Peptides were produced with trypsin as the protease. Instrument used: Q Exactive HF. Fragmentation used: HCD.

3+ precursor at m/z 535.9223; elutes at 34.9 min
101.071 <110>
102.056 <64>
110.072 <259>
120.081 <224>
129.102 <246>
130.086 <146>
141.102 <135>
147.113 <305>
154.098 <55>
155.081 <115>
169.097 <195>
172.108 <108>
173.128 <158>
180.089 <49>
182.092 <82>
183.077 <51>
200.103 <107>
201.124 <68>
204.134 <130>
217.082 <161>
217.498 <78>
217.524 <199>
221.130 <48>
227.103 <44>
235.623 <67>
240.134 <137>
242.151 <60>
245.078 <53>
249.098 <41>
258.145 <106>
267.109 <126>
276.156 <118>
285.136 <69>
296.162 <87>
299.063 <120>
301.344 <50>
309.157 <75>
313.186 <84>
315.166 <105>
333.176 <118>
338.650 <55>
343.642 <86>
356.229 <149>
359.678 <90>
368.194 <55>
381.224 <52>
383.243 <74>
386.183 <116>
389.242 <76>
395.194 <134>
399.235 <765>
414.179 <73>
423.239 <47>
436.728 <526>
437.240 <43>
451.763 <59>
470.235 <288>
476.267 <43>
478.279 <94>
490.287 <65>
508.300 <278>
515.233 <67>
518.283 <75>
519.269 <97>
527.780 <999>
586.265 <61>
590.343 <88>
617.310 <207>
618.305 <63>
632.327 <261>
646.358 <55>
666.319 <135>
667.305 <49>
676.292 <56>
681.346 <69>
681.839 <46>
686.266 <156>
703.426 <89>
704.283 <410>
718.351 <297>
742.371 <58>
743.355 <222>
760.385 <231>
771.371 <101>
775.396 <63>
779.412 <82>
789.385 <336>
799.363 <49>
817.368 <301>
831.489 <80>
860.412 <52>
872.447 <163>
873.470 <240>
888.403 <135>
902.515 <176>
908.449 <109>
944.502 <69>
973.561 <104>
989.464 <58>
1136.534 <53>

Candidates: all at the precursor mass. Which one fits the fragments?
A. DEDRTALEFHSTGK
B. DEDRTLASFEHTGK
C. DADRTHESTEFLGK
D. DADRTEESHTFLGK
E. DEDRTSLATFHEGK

DEDRTSLATFHEGK, labeled E.

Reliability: confident
Marked peaks:
y_1 +K	147.113
y_2 +G	204.134
y_3 +E	333.176
y_4 +H	470.235
y_4²⁺	235.623
y_5 +F	617.310
y_5²⁺	309.157
y_6 +T	718.351
y_6²⁺	359.678
y_7 +A	789.385
y_7²⁺	395.194
y_12²⁺	681.346
b_2 +DE	245.078
b_6	704.283
b_7 +L	817.368
b_8 +A	888.403
b_9 +T	989.464
b_10 +F	1136.534
y_1-H2O	129.102
y_1-NH3	130.086
y_3-H2O	315.166
y_7-H2O	771.371
b_6-H2O	686.266
b_6-H2O²⁺	343.642
b_7-H2O	799.363
a_2	217.082
a_6	676.292
a_8	860.412
int. TFH	386.183
int. FHE	414.179
imm E	102.056
imm H	110.072
imm F	120.081
Probably mixed in: QALQNELEK (2+), giving b_2 200.103, y_2 276.156, b_3 313.186, y_3 389.242, y_4 518.283, y_5 632.327, y_6 760.385, y_7 873.470, y_8 944.502